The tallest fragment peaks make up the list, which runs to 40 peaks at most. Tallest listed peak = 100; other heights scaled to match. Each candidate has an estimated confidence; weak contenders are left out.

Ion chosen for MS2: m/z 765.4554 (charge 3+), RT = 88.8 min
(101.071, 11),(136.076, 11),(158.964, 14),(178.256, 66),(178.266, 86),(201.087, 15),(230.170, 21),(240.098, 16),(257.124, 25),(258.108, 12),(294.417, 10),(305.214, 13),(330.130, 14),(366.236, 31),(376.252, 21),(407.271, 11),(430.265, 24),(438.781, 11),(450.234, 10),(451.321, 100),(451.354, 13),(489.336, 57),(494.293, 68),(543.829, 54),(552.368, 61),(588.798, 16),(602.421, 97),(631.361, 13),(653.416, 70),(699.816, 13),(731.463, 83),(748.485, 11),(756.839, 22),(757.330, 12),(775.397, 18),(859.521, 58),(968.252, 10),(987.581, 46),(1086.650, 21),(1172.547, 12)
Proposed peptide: [TMTpro]-AILEQQVLAEELTTK[TMTpro] (99%)
Modifications: a TMTpro tag on the N-terminus and a TMTpro tag on K15
Precursor error: +2.3 ppm
Cleavages seen: 10 of 14
Protein match: Microtubule-actin cross-linking factor 1, isoforms 1/2/3/4 (Macf1, Q9QXZ0)
Residues: 1463-1477
Taxon: Mus musculus
Stretches of unproven order: L8-L12
Labelled peaks: [(451.321, "y1"), (552.368, "y2"), (653.416, "y3"), (376.252, "b1"), (489.336, "b2"), (602.421, "b3"), (731.463, "b4"), (859.521, "b5"), (987.581, "b6"), (1086.650, "b7"), (748.485, "y4-H2O"), (201.087, "int(AE)"), (240.098, "int(EQ-H2O)"), (257.124, "int(QQ)"), (258.108, "int(EQ)"), (330.130, "int(AEE)"), (101.071, "imm. Q"), (305.214, "tag ion")]

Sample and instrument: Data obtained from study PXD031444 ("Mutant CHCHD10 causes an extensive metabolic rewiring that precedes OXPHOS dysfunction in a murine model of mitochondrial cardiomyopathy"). The sample derives from Mus musculus. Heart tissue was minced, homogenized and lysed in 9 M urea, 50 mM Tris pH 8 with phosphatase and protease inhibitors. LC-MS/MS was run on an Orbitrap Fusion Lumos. The digest was prepared with trypsin. Spectra were acquired by HCD fragmentation; the instrument was Orbitrap Fusion Lumos.